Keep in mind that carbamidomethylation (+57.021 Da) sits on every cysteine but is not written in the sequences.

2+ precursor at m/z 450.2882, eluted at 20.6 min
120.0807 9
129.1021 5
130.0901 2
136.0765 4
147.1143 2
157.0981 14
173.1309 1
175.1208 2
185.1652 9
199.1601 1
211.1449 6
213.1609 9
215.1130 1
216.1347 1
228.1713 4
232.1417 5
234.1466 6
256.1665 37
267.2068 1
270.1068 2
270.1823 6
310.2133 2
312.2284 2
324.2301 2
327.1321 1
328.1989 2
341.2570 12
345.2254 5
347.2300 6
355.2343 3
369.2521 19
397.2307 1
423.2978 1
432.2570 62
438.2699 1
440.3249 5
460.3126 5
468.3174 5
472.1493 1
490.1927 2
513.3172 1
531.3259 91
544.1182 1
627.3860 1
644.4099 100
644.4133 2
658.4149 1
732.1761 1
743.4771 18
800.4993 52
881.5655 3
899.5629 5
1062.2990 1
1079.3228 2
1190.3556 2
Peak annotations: y1 (175.1208) | y2 (232.1417) | y3 (345.2254) | y4 (432.2570) | y5 (531.3259) | y6 (644.4099) | y7 (743.4771) | y8 (800.4993) | b2 (157.0981) | b3 (256.1665) | b4 (369.2521) | b5 (468.3174) | y2-NH3 (215.1130) | y3-NH3 (328.1989) | y5-H2O (513.3172) | y6-NH3 (627.3860) | a2 (129.1021) | a3 (228.1713) | a4 (341.2570) | a5 (440.3249) | int. VL-CO (185.1652) | int. VL (213.1609) | int. GVL (270.1823) | int. VLV (312.2284)
Suggested sequence: VGVLVSLGR - confident, 99%
PTMs: none
Elemental formula: C40H74N12O11
Mass error: +2.0 ppm
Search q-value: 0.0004
Residues the ladder does not order: none

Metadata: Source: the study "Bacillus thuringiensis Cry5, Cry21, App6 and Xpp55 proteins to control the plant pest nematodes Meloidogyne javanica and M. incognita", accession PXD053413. The sample under study is from Bacillus thuringiensis. The digest was prepared with trypsin. Run on TripleTOF 6600.